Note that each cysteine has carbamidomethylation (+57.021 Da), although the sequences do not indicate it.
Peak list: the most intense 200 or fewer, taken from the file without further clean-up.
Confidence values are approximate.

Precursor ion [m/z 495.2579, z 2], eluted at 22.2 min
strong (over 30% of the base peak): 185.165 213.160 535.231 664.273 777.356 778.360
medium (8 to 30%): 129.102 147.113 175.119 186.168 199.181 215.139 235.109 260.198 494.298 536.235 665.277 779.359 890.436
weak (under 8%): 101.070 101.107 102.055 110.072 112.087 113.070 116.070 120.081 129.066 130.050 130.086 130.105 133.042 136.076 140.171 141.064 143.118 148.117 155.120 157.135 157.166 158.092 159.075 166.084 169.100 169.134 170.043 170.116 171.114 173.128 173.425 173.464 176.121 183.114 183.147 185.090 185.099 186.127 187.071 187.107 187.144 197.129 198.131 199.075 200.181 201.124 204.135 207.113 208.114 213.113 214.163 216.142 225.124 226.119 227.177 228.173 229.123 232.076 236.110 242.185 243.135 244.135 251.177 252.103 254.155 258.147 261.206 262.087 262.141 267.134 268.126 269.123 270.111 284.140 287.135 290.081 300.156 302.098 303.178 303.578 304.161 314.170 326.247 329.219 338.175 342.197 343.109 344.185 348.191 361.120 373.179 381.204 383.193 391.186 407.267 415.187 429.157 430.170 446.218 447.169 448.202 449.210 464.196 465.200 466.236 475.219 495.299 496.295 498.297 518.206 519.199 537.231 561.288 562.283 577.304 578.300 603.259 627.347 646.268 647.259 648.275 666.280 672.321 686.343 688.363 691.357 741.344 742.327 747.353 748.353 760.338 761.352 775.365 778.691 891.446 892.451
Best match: VIIEACER
Certainty: high
PTMs: only the fixed ones
Calculated mass: 988.5012 Da
Error: +0.1 ppm
Matched intensity: 69%
Cleavages seen: 7 of 7
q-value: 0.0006
Protein: Nicotinate-nucleotide--dimethylbenzimidazole phosphoribosyltransferase (cobT, Q8RF14)
Taxon: Fusobacterium nucleatum
Order not fixed by the main ion series: none
Interpreted peaks: 777.356 [y(6)+] | 185.165 [a(2)+] | 664.273 [y(5)+] | 778.360 [y(6)+ M+1] | 535.231 [y(4)+] | 213.160 [b(2)+] | 665.277 [y(5)+ M+1] | 215.139 [int. IE-CO] | 175.119 [y(1)+] | 779.359 [y(6)+ M+2] | 536.235 [y(4)+ M+1] | 199.181 [int. II-CO] | 890.436 [y(7)+] | 186.168 [a(2)+ M+1] | 243.135 [int. IE] | 464.196 [y(3)+] | 447.169 [y(3)-NH3+] | 666.280 [y(5)+ M+2] | 646.268 [y(5)-H2O+] | 891.446 [y(7)+ M+1] | 518.206 [y(4)-NH3+] | 287.135 [y(2)-NH3+] | 214.163 [b(2)+ M+1] | 304.161 [y(2)+] | 760.338 [y(6)-NH3+] | 102.055 [imm(E)] | 314.170 [int. IEA] | 158.092 [y(1)-NH3+] | 227.177 [int. II] | 290.081 [int. CE] | 361.120 [int. EAC] | 216.142 [int. IE-CO M+1] | 343.109 [int. EAC-H2O] | 225.124 [int. IE-H2O] | 244.135 [int. IE M+1] | 465.200 [y(3)+ M+1] | 133.042 [imm(C(cam))] | 200.181 [int. II-CO M+1] | 232.076 [int. AC] | 112.087 [imm(R-NH3)] | 892.451 [y(7)+ M+2] | 176.121 [y(1)+ M+1] | 326.247 [b(3)+] | 262.087 [int. CE-CO]

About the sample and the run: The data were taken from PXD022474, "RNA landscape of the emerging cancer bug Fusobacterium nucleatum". Organism(s): Fusobacterium nucleatum subsp. nucleatum ATCC 23726. Sample conditions: strain: ATCC 23726. The protease used was trypsin. Spectra were acquired by HCD fragmentation; the instrument was Orbitrap Fusion.